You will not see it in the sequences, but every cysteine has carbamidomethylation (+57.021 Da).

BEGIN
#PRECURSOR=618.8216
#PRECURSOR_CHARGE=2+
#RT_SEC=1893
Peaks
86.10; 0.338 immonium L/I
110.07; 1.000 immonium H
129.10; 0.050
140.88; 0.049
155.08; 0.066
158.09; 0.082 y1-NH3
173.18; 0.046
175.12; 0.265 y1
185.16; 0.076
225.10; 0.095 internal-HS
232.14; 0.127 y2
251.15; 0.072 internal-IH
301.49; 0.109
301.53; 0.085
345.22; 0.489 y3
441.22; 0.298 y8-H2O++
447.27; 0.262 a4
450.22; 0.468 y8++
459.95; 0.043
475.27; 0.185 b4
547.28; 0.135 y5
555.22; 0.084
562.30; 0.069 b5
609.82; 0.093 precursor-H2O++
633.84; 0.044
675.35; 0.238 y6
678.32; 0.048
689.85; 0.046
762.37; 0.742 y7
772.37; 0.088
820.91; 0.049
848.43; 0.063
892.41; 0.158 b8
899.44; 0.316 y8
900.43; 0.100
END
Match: (-17.03)-QIIHSQSDIGR, probability 0.99
Elemental formula: C52H85N17O18
Mass error: +2.3 ppm
Intensity explained: 84%
Backbone bonds with an ion: 7 of 10
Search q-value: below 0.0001
Protein: Adenylyltransferase/sulfurtransferase MoeZ (moeZ, A0ABY6IB72)
Species: Streptomyces peucetius
Observed mass: 1235.629 Da
Residues whose order the peaks leave open: Q1-I3, S7-D8

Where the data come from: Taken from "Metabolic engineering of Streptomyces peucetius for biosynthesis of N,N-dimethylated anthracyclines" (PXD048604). Sample source (organism): Streptomyces peucetius subsp. caesius. Cleaved with trypsin. Data were collected with HCD fragmentation on Q Exactive HF.